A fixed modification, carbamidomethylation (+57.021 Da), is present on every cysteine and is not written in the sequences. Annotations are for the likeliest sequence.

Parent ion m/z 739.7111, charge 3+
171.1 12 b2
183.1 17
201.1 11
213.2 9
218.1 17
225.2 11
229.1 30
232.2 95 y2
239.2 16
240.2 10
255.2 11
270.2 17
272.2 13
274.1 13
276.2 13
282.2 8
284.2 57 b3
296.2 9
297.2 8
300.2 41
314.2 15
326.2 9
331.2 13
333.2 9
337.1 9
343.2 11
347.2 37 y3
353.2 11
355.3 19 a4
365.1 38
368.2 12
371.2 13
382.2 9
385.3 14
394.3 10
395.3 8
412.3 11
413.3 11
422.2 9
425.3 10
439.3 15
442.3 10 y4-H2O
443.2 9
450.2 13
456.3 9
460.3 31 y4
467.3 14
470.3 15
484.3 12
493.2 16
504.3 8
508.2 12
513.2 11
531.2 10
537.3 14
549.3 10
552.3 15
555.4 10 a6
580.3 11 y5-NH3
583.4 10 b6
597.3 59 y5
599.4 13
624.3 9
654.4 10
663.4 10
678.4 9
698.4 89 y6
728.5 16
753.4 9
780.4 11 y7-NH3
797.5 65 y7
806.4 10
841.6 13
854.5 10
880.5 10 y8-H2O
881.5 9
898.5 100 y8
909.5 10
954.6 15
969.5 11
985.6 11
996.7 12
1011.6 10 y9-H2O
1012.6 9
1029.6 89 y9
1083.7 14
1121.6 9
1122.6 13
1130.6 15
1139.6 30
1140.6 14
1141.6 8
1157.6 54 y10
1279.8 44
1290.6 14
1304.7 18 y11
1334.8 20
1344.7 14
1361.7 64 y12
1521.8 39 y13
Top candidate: IGLVEALCGFQMTVTHLDGR
Certainty: confident
Elemental formula: C96H157N27O29S2
Share of listed intensity explained: 46%
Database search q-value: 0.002
Source protein: DnaJ homolog subfamily A member 2 (DNAJA2, A0A671VM37)
Species: Sparus aurata
Observed mass: 2216.111 Da
Order taken from the database: I1-G2, V4-A6, G19-R20

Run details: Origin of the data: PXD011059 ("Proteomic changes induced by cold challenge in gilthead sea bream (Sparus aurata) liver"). The sample was taken from Sparus aurata. The study examines how liver protein abundance in juvenile gilthead sea bream changes when water temperature drops, mimicking winter conditions. Fish in recirculating aquaculture tanks were cooled from 18 °C to 11 °C over 4 weeks, then held at 11 °C for 4 more weeks. Livers were sampled at the start (t0), end of cooling (t1) and end of cold maintenance (t2), pooled in three pools of three fish per time point, and analysed by label-free shotgun proteomics with two technical replicates. The peptides result from digestion with trypsin. Instrument | Q-Tof Ultima. Fragment m/z values are accurate only to about 0.5.